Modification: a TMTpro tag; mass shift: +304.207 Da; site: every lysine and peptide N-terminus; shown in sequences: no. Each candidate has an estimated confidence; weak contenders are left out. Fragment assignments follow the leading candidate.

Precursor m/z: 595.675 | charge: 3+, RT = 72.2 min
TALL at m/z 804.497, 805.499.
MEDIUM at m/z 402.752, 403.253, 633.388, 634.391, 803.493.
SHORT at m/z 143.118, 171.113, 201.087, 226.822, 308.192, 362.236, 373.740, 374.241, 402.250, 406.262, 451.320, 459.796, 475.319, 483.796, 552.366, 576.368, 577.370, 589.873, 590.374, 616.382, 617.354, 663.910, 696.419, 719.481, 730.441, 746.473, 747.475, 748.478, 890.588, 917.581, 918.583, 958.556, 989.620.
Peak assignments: {"451.32": "y1", "552.37": "y2", "696.42": "y4", "406.26": "b1", "617.35": "b3", "730.44": "b4", "958.56": "b6", "475.32": "a2"}
Best candidate: TPNLLDMGSTK
Confidence: 0.90
Other contenders: none
Intensity explained: 9% | Cleavages seen: 7 of 10 | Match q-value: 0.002 | Neutral mass: 1784.003 Da

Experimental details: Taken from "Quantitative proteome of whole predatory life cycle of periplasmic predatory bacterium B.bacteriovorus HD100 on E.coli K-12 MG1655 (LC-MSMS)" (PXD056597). Taxon: Bdellovibrio bacteriovorus HD100. The sample: strain: HD100 and K-12 MG1655; material: cell pellet; genotype: wild type; medium: Ca/HEPES buffer. Protein cleavage by trypsin. The instrument was Orbitrap Fusion Lumos.